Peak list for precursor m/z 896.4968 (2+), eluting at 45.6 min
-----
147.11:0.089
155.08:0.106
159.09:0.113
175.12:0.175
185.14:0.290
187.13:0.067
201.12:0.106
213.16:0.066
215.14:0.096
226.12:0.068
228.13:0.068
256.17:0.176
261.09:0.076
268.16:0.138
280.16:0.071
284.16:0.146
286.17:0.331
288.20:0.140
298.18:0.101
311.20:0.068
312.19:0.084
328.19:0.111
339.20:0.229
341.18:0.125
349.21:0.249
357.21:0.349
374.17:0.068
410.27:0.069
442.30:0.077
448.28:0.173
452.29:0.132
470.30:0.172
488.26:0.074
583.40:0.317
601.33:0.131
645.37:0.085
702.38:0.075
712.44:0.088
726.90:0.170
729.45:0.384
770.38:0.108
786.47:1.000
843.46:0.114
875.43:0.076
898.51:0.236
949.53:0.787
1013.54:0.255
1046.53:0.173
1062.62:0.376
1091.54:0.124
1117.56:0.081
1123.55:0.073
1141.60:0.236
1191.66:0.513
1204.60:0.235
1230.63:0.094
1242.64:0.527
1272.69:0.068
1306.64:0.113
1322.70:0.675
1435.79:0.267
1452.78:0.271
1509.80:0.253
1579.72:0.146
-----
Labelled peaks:
147.11 → y1+
155.08 → b2-H2O+
201.12 → internal-VT
226.12 → internal-GPA
256.17 → internal-ALA
261.09 → internal-ME
268.16 → b3-H2O+
286.17 → b3+
339.20 → b4-H2O+
349.21 → y3+
357.21 → b4+
374.17 → internal-LME
442.30 → a5+
448.28 → y4+
452.29 → b5-H2O+
470.30 → b5+
601.33 → b6+
729.45 → y7+
786.47 → y8+
843.46 → b8+
949.53 → y9+
1062.62 → y10+
1191.66 → y11+
1322.70 → y12+
1435.79 → y13+
Peptide matches:
1) TALALMELYGPALVTTK (0.99)
Modified residues: none | Formula: C82H138N18O24S | Precursor error: -3.4 ppm | Share of listed intensity explained: 54% | Order taken from the database: T1-L3, P11-L13
Likely interfering peptide: LVDMESAYLTAEFFR [z=2] - y1+ 175.12, b2+ 213.16, b3+ 328.19, y6+ 770.38, y8+ 1046.53, y9+ 1117.56, y10+ 1204.60, y13+ 1579.72

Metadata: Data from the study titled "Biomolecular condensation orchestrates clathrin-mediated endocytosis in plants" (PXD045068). Taxonomy: Arabidopsis thaliana. Recorded for this sample: strain: PSB-D; material: cell suspension culture. Digestion: trypsin. Spectra were acquired on Q Exactive.